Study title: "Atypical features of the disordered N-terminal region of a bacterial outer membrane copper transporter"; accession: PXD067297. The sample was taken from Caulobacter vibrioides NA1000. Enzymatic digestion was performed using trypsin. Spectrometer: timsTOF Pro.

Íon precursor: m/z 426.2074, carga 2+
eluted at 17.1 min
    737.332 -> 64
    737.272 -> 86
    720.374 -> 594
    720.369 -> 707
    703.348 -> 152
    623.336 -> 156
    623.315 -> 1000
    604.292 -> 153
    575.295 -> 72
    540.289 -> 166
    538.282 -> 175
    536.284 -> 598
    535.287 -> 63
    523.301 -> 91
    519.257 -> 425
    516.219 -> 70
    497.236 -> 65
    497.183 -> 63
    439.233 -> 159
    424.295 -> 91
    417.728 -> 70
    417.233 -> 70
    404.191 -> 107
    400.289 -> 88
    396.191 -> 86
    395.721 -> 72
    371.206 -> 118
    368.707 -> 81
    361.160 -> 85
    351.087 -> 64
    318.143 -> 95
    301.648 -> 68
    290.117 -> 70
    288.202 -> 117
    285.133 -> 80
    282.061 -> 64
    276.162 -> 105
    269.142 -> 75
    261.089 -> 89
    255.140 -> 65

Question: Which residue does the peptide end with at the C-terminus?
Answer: Arginine, i.e. R.

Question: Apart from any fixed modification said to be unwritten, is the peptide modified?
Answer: Negative.

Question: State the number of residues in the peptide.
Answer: A total of 7 residues.

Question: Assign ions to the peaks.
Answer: 439.23 = y3 +YTR | 536.28 = y4 +P | 623.32 = y5 +S | 720.37 = y6 +P | 519.26 = y4-17 | 703.35 = y6-17

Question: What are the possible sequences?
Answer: MPSPYTR
ID confidence: almost certain